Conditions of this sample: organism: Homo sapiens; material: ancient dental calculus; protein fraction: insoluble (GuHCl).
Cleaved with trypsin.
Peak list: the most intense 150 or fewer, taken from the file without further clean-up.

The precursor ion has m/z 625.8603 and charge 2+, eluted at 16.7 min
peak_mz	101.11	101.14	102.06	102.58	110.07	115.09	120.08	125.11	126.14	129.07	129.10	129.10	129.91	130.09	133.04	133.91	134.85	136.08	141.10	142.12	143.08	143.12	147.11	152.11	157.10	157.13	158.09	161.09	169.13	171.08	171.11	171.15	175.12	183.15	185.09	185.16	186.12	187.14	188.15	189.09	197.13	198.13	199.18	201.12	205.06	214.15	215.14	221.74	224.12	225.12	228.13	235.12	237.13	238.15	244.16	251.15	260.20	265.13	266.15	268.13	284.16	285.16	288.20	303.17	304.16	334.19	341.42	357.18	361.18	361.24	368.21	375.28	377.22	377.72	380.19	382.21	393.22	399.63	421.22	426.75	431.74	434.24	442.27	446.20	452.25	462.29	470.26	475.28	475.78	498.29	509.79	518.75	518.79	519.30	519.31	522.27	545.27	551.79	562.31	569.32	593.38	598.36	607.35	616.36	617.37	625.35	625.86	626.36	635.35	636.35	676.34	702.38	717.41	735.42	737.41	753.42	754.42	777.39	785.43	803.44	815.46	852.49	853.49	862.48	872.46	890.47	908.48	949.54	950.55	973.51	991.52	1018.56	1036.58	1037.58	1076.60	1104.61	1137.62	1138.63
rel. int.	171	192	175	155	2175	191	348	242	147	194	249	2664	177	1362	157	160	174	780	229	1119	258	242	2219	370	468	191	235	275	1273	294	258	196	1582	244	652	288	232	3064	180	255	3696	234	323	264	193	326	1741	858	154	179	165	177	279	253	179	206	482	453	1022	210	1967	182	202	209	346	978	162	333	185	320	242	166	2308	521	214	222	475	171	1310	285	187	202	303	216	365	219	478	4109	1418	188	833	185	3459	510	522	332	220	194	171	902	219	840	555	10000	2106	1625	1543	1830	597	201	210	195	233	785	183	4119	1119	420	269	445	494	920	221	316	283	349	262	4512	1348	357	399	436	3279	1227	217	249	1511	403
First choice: ITSPVHPGTTLK (confident, 99%)
Modified residues: none
Calculated mass: 1249.7030 Da
Share of listed intensity explained: 73%
Bonds covered: 11 of 11
Observed mass: 1249.706 Da
Identified fragments: 147.11 y1, 260.20 y2, 361.24 y3, 462.29 y4, 519.31 y5, 616.36 y6, 753.42 y7, 377.22 y7++, 852.49 y8, 426.75 y8++, 949.54 y9, 475.28 y9++, 1036.58 y10, 518.79 y10++, 1137.62 y11, 569.32 y11++, 215.14 b2, 498.29 b5, 635.35 b6, 890.47 b9, 991.52 b10, 1104.61 b11, 129.10 y1-H2O, 130.09 y1-NH3, 598.36 y6-H2O, 735.42 y7-H2O, 368.21 y7-H2O++, 1018.56 y10-H2O, 509.79 y10-H2O++, 197.13 b2-H2O, 284.16 b3-H2O, 872.46 b9-H2O, 973.51 b10-H2O, 187.14 a2, 607.35 a6, 862.48 a9, 157.10 internal SP-CO, 161.09 internal TS-CO, 171.08 internal TS-H2O, 185.09 internal SP, 189.09 internal TS, 235.12 internal HP, 237.13 internal VH, 334.19 internal PVH, 357.18 internal PGTT, 421.22 internal SPVH, 470.26 internal PGTTL, 101.11 imm(K), 110.07 imm(H), 188.15 a2 isotope, 198.13 b2-H2O isotope, 285.16 b3-H2O isotope, 377.72 y7++ isotope, 475.78 y9++ isotope, 617.37 y6 isotope, 636.35 b6 isotope, 754.42 y7 isotope, 853.49 y8 isotope, 950.55 y9 isotope, 1037.58 y10 isotope, 1138.63 y11 isotope